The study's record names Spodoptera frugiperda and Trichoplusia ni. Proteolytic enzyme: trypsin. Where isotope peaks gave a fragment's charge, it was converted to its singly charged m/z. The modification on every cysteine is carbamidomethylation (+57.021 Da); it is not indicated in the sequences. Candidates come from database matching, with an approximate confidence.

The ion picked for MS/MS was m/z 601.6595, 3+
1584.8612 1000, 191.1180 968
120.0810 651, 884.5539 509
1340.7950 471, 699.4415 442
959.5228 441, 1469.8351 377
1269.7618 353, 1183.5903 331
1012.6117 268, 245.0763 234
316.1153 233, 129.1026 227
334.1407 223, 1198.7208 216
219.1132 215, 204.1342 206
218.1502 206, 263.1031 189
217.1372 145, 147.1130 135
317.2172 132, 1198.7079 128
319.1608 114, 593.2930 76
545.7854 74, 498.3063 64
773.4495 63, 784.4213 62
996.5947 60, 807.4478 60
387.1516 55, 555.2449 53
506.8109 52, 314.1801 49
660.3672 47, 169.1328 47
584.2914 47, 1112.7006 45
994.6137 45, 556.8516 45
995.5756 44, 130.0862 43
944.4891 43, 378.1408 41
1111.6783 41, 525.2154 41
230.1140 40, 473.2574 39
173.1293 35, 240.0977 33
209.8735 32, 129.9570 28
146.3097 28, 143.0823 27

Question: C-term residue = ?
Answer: Residue: lysine (K).

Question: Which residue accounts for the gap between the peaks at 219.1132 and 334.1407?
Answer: Gap: 115.0275 | Match: aspartate (D) | Residue mass: 115.0269

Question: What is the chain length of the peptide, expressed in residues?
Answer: It has 18 residues.

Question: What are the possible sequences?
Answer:
- AFDEAASVQGKPTAIVAK (0.99)

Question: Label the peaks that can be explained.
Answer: imm. F (120.0810), y1-H2O (129.1026), y1-NH3 (130.0862), AA internal (143.0823), y1 (147.1130), a2 (191.1180), y2 (218.1502), b2 (219.1132), AAS internal (230.1140), DE internal (245.0763), FD internal (263.1031), QGK internal (314.1801), DEA internal (316.1153), y3 (317.2172), b3 (334.1407), DEAA internal (387.1516), y10-NH3++ (498.3063), y10++ (506.8109), y7 (699.4415), b16-H2O++ (784.4213), y9 (884.5539), y10-H2O (994.6137), y10 (1012.6117), y11 (1111.6783), b12-H2O (1183.5903), y12 (1198.7208), y13 (1269.7618), y14 (1340.7950), y15 (1469.8351), y16 (1584.8612)

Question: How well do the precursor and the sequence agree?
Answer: The theoretical m/z is 601.6597, which gives an error of -0.4 ppm.